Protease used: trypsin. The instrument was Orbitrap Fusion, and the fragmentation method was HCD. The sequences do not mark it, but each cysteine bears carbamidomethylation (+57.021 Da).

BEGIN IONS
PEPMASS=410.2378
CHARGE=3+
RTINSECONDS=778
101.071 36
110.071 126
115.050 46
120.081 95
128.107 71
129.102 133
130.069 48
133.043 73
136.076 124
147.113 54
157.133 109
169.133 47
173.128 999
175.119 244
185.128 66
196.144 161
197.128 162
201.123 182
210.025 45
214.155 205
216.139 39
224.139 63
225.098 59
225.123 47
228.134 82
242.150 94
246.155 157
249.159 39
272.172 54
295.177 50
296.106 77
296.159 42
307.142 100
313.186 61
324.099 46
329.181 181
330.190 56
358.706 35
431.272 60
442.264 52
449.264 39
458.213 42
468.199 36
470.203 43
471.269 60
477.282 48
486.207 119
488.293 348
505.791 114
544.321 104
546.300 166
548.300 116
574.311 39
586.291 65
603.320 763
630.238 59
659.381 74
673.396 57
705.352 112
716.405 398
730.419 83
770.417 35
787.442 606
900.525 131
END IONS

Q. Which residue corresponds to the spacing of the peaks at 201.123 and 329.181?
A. With a residue mass of 128.059, glutamine (Q) matches the gap of 128.058.

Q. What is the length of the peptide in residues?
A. Residue count: 10.

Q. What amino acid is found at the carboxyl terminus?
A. R, arginine.

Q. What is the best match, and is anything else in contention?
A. TVQLALDK(gg)AR 0.99

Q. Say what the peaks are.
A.
175.119,y1
246.155,y2
488.293,y3
603.320,y4
716.405,y5
358.706,y5^2
787.442,y6
900.525,y7
201.123,b2
329.181,b3
442.264,b4
471.269,y3-NH3
586.291,y4-NH3
770.417,y6-NH3
505.791,y8-H2O^2
173.128,a2
157.133,LA-CO internal
185.128,LA internal
214.155,QL-CO internal
228.134,VQ internal
242.150,QL internal
313.186,QLA internal
101.071,Imm-Q

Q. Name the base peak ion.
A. For m/z 173.128, the assignment is a2: the first 2 residues (TV), charge 1+, minus CO.

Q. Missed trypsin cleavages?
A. Missed sites: 0.